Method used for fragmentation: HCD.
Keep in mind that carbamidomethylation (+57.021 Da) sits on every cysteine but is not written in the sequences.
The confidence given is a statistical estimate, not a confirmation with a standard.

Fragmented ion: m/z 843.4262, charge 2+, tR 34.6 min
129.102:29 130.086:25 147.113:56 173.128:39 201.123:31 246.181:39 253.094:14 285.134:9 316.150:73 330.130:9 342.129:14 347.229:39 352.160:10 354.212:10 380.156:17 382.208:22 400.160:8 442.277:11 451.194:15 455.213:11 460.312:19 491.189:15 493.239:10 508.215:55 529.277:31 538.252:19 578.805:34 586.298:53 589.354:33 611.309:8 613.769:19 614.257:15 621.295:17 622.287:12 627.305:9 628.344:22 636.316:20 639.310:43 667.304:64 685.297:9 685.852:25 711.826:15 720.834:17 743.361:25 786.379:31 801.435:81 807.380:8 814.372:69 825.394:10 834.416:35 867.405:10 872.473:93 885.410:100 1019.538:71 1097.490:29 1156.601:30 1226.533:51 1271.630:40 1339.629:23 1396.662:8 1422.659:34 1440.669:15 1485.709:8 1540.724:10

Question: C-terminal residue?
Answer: That is lysine (K).

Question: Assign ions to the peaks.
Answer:
147.113	y(1) +K
246.181	y(2) +V
347.229	y(3) +T
460.312	y(4) +L
589.354	y(5) +E
801.435	y(7) +PD
872.473	y(8) +A
1019.538	y(9) +F
1156.601	y(10) +H
578.805	y(10)++
1271.630	y(11) +N[Deamidated]
636.316	y(11)++
685.852	y(12)++ +V
1485.709	y(13) +D
743.361	y(13)++
201.123	b(2) +SL
316.150	b(3) +D
667.304	b(6) +VN[Deamidated]H
814.372	b(7) +F
885.410	b(8) +A
1097.490	b(10) +PD
1226.533	b(11) +E
613.769	b(11)++
1440.669	b(13) +LT
720.834	b(13)++
129.102	y(1)-H2O
130.086	y(1)-NH3
867.405	b(8)-H2O
1422.659	b(13)-H2O
711.826	b(13)-H2O++
173.128	a(2)
639.310	a(6)
786.379	a(7)
834.416	p-H2O++
253.094	int. N[Deamidated]H
285.134	int. HF
330.130	int. DVN[Deamidated]
342.129	int. PDE
352.160	int. VN[Deamidated]H
400.160	int. N[Deamidated]HF
455.213	int. PDEL

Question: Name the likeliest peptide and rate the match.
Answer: SLDVN[Deamidated]HFAPDELTVK 99%

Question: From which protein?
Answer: Heat shock protein beta-1 (HSPB1, P04792), residues 98 to 112.